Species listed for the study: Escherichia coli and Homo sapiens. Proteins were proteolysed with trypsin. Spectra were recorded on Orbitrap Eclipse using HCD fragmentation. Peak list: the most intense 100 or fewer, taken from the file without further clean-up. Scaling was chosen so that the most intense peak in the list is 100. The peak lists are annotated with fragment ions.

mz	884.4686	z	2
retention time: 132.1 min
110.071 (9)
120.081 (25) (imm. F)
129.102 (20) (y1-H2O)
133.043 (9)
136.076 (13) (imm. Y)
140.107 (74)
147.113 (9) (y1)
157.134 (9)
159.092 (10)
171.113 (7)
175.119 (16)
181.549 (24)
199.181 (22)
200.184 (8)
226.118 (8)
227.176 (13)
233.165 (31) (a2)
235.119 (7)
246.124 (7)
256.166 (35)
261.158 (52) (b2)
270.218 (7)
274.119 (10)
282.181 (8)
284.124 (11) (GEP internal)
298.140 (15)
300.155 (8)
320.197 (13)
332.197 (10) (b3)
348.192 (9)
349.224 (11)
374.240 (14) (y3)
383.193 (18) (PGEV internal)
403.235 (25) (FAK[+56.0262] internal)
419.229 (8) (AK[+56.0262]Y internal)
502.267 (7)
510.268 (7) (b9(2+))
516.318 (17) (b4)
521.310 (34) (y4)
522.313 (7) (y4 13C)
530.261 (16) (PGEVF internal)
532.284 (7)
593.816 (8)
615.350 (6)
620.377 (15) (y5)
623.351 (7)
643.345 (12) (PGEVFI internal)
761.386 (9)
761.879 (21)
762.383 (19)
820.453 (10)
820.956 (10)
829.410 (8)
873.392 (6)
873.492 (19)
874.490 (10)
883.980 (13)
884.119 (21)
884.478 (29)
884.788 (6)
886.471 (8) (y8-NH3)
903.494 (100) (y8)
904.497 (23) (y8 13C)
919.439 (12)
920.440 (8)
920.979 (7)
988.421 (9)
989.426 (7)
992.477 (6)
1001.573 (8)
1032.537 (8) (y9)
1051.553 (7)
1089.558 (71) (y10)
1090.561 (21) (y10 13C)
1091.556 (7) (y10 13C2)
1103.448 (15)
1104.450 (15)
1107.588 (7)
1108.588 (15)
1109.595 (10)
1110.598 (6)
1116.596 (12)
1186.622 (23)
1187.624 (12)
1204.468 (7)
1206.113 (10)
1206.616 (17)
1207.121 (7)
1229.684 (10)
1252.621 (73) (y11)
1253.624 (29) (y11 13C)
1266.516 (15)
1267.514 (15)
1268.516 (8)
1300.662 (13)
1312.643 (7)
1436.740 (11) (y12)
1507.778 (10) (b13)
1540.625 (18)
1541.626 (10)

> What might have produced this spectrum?
LFAK[+56.0262]YGEPGEVFINK, very likely, 90%

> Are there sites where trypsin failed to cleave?
Missed sites: 0.

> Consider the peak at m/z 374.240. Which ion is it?
m/z 374.240 is due to y3, that is, the last 3 residues (INK), charge 1+.